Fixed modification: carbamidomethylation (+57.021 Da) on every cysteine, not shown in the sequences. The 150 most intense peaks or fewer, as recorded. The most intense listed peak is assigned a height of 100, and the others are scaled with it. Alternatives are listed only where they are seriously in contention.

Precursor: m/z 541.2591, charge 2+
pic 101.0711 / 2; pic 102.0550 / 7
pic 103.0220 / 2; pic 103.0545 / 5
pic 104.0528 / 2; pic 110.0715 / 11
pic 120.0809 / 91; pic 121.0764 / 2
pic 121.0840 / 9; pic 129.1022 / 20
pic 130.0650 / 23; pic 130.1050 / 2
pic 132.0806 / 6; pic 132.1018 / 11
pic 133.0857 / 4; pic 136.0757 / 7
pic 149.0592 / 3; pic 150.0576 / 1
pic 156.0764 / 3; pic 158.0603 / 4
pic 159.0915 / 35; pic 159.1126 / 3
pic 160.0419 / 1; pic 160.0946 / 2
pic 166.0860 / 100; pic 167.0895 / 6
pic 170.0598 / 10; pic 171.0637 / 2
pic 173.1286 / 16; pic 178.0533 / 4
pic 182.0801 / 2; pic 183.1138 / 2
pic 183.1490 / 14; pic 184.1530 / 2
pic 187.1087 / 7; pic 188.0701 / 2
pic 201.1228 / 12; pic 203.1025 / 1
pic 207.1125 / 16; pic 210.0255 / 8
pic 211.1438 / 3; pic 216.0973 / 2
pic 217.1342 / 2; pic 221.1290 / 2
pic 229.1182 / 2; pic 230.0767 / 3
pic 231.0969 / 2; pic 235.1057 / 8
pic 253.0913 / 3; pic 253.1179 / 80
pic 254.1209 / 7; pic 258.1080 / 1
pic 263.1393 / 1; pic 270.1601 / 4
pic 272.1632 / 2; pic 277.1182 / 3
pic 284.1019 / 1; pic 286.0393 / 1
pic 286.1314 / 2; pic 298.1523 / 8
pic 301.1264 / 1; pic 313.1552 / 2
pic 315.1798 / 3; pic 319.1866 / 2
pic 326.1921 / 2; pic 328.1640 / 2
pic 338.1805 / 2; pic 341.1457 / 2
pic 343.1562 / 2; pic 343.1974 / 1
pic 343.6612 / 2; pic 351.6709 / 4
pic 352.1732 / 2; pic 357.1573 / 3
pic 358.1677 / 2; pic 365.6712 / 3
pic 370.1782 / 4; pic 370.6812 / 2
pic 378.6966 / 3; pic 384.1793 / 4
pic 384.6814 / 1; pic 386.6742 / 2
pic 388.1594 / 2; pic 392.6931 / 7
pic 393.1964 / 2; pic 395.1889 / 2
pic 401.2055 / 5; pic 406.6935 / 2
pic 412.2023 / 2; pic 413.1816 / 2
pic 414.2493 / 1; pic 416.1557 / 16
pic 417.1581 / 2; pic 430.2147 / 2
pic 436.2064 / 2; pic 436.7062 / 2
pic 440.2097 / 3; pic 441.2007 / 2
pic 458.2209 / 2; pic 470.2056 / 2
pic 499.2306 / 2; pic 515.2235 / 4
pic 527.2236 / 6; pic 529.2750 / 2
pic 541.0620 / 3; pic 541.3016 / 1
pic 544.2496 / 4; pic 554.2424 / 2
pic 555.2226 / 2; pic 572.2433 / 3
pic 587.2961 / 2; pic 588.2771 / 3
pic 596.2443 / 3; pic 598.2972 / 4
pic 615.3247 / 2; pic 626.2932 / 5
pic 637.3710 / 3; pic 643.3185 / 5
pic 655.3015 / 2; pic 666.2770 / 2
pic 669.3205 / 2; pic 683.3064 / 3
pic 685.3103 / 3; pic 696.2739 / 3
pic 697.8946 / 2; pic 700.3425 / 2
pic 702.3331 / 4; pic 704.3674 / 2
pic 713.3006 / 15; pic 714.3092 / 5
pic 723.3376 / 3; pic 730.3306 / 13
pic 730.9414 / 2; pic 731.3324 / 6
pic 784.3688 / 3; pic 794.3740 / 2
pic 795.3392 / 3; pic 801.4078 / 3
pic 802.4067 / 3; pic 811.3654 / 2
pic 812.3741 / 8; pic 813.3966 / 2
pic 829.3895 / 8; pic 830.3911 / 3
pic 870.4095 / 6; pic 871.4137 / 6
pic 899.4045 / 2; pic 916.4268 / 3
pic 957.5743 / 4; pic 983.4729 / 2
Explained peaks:
166.0860	y1
253.1179	y2
315.1798	b2
430.2147	b3
544.2496	b4
730.3306	b5
365.6712	b5^2+
829.3895	b6
916.4268	b7
235.1057	y2-H2O
298.1523	b2-NH3
412.2023	b3-H2O
413.1816	b3-NH3
527.2236	b4-NH3
713.3006	b5-NH3
357.1573	b5-NH3^2+
812.3741	b6-NH3
406.6935	b6-NH3^2+
899.4045	b7-NH3
702.3331	a5
801.4078	a6
159.1126	int(VS-CO)
187.1087	int(VS)
230.0767	int(DN)
301.1264	int(NW)
416.1557	int(DNW)
515.2235	int(DNWV)
120.0809	immonium F
159.0915	immonium W
121.0840	immonium F isotope
160.0946	immonium W isotope
167.0895	y1 isotope
254.1209	y2 isotope
417.1581	int(DNW) isotope
714.3092	b5-NH3 isotope
731.3324	b5 isotope
830.3911	b6 isotope
Sequence: WKDNWVSF
Reliability: fairly high
Modified residues: none
Chemical formula: C53H68N12O13
Precursor mass error: +0.7 ppm
Matched intensity: 54%
Bonds covered: 6 of 7
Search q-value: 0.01
From protein: Fatty acid synthase (FASN, P49327)
Position in protein: 1022-1029
Species: Homo sapiens
Neutral mass: 1080.504 Da

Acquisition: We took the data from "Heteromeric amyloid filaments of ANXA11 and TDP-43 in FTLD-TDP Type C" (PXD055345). The specimen is from Homo sapiens. Conditions of this sample: material: prefrontal cortex, sarkosyl-insoluble filament extract; clinical group: FTLD-TDP type C; extract: sarkosyl-insoluble, chymotrypsin digest; fraction: 1. enzyme=chymotrypsin. Instrument: Q Exactive Plus; fragmentation: HCD.